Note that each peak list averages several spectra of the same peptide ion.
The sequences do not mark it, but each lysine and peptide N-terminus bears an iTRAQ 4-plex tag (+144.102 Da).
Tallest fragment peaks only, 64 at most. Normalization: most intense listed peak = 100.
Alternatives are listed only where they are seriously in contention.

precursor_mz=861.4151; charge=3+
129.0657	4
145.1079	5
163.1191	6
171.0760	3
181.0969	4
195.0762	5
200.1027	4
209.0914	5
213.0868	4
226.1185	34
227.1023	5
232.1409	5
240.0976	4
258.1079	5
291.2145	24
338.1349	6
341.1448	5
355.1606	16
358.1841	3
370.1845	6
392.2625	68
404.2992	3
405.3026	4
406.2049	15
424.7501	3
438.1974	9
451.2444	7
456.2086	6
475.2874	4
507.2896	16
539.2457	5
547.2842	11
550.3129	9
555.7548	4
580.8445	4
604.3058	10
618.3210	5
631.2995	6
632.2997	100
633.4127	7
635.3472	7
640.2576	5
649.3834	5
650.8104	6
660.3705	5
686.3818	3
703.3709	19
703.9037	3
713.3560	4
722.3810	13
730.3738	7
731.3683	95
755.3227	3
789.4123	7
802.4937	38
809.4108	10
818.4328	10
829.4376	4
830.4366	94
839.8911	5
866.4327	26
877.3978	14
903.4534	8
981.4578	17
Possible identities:
1. SSSPEVVPQETTSENGSSQDTK | 99%
PTMs: only the fixed ones; Molecular formula: C99[13C]6H172N28[15N]2O45; Monoisotopic mass: 2581.2235 Da; Explained intensity: 69%; Backbone bonds with an ion: 12 of 21; Order not shown by the fragments: P4-E5, P8-N15
Fragment assignments:
129.0657	4 "?"
145.1079	5 "cleaved tag"
163.1191	6 "?"
171.0760	3 "?"
181.0969	4 "?"
195.0762	5 "?"
200.1027	4 "?"
209.0914	5 "internal PE-H2O"
213.0868	4 "?"
226.1185	34 "internal PQ"
227.1023	5 "internal PE"
232.1409	5 "b1"
240.0976	4 "internal QE-H2O"
258.1079	5 "internal QE"
291.2145	24 "y1"
338.1349	6 "?"
341.1448	5 "?"
355.1606	16 "internal PQE"
358.1841	3 "?"
370.1845	6 "?"
392.2625	68 "y2"
404.2992	3 "?"
405.3026	4 "?"
406.2049	15 "b3"
424.7501	3 "?"
438.1974	9 "?"
451.2444	7 "?"
456.2086	6 "internal PQET"
475.2874	4 "?"
507.2896	16 "y3"
539.2457	5 "?"
547.2842	11 "?"
550.3129	9 "?"
555.7548	4 "?"
580.8445	4 "?"
604.3058	10 "a5"
618.3210	5 "y4-NH3"
631.2995	6 "?"
632.2997	100 "b5"
633.4127	7 "?"
635.3472	7 "y4"
640.2576	5 "?"
649.3834	5 "?"
650.8104	6 "?"
660.3705	5 "?"
686.3818	3 "?"
703.3709	19 "a6"
703.9037	3 "?"
713.3560	4 "b6-H2O"
722.3810	13 "y5"
730.3738	7 "?"
731.3683	95 "b6"
755.3227	3 "?"
789.4123	7 "?"
802.4937	38 "?"
809.4108	10 "y6"
818.4328	10 "?"
829.4376	4 "?"
830.4366	94 "b7"
839.8911	5 "?"
866.4327	26 "y7"
877.3978	14 "?"
903.4534	8 "?"
981.4578	17 "?"

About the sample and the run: Sampled organism(s): Plasmodium falciparum. Fragmentation was carried out by HCD.